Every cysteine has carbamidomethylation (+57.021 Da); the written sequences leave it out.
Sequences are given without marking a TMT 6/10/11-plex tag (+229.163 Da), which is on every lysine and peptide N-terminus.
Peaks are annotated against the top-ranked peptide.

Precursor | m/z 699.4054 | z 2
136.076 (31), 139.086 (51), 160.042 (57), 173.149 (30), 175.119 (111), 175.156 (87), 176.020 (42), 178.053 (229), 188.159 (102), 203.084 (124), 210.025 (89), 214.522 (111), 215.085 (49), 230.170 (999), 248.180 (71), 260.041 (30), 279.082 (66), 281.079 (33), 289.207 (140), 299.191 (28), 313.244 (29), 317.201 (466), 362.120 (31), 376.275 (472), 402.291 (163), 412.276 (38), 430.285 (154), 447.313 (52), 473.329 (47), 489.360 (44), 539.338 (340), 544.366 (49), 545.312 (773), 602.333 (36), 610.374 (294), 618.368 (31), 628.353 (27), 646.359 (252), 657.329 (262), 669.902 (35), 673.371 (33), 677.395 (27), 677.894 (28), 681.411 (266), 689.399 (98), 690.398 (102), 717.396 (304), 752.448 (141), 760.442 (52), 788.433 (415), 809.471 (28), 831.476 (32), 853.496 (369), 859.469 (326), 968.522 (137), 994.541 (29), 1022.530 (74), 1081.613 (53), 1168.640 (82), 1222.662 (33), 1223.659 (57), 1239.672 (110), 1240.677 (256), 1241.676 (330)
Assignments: y(1) +K = 376.275 | y(2) +Y = 539.338 | y(3) +A = 610.374 | y(4) +A = 681.411 | y(5) +A = 752.448 | y(6) +T = 853.496 | y(7) +D = 968.522 | y(8) +I = 1081.613 | b(1) +S = 317.201 | b(2) +I = 430.285 | b(3) +D = 545.312 | b(4) +T = 646.359 | b(5) +A = 717.396 | b(6) +A = 788.433 | b(7) +A = 859.469 | b(8) +Y = 1022.530 | b(2)-H2O = 412.276 | b(4)-H2O = 628.353 | a(1) = 289.207 | a(2) = 402.291 | a(4) = 618.368 | a(5) = 689.399 | a(6) = 760.442 | a(7) = 831.476 | a(8) = 994.541 | parent-H2O²⁺ = 690.398 | imm. Y = 136.076 | tag ion = 230.170
Match: SIDTAAAYK
Conf.: 99%
PTMs: only the fixed ones; Theoretical neutral mass: 1396.7968 Da; Mass error: -0.4 ppm; Explained intensity: 70%; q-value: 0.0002; Measured neutral mass: 1396.796 Da; Residues the ladder does not order: none

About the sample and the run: Proteins were digested with trypsin.